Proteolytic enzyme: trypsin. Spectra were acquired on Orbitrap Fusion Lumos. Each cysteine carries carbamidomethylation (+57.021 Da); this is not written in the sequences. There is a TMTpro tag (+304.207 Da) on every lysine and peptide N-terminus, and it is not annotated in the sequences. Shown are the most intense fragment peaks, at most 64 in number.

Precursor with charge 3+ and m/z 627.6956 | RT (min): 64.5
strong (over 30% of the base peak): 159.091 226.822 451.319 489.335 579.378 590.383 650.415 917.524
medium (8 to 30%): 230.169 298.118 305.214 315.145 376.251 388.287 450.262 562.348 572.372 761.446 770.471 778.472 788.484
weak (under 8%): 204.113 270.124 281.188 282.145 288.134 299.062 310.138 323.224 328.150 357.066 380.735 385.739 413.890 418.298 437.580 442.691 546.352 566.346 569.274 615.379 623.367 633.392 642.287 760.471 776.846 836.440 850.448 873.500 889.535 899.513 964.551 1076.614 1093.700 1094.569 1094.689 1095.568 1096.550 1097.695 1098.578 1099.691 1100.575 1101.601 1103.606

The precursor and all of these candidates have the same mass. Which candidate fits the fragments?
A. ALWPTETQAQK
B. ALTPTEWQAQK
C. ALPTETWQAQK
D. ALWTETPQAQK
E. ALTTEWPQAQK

Result: B, ALTPTEWQAQK. Matched b and y ion counts: 8 for A, 11 for B, 9 for C, 7 for D and 8 for E.

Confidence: confident
Fragment annotation: 159.091: Imm-W; 305.214: whole tag; 310.138: internal PTE-H2O; 315.145: internal WQ; 328.150: internal PTE; 376.251: b1; 451.319: y1; 489.335: b2; 562.348: y2-NH3; 572.372: b3-H2O; 579.378: y2; 590.383: b3; 633.392: y3-NH3; 642.287: internal PTEWQ; 650.415: y3; 761.446: y4-NH3; 770.471: b5-H2O; 778.472: y4; 788.484: b5; 889.535: a6; 899.513: b6-H2O; 917.524: b6; 964.551: y5; 1103.606: b7